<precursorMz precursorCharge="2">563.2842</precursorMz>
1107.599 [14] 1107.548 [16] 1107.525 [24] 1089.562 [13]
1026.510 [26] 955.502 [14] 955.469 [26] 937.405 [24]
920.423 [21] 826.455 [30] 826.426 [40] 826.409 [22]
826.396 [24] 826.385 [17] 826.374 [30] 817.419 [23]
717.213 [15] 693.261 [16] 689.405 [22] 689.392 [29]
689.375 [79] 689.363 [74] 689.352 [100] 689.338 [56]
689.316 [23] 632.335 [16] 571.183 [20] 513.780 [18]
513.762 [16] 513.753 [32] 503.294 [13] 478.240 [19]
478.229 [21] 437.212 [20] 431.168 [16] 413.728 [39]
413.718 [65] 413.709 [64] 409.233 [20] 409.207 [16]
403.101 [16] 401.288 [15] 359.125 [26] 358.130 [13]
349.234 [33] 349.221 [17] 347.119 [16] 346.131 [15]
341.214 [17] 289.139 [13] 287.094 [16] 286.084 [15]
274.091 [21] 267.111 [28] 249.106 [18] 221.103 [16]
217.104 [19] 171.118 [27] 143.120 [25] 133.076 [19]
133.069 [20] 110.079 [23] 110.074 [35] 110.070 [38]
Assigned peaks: 110.070 [imm H], 143.120 [a2], 413.709 [y7^2+], 437.212 [b4], 478.229 [y8^2+], 503.294 [y4], 513.753 [y9^2+], 632.335 [y5], 689.363 [y6], 826.409 [y7], 955.469 [y8], 1026.510 [y9]
Ranked matches:
1. VAEHGEQTVR (0.99)
Modified residues: none; Mass error: -3.2 ppm; Matched intensity: 22%; Stretches of unproven order: Q7-R10

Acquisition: Taxonomy: Streptomyces globisporus. Recorded for this sample: material: mycelium; setting: rhizosphere isolate of wild medicinal plants; medium: ISP-4 broth; time: 3 days growth; extract: intracellular proteins, tryptic digest. Enzyme: trypsin. MS used: TripleTOF 5600.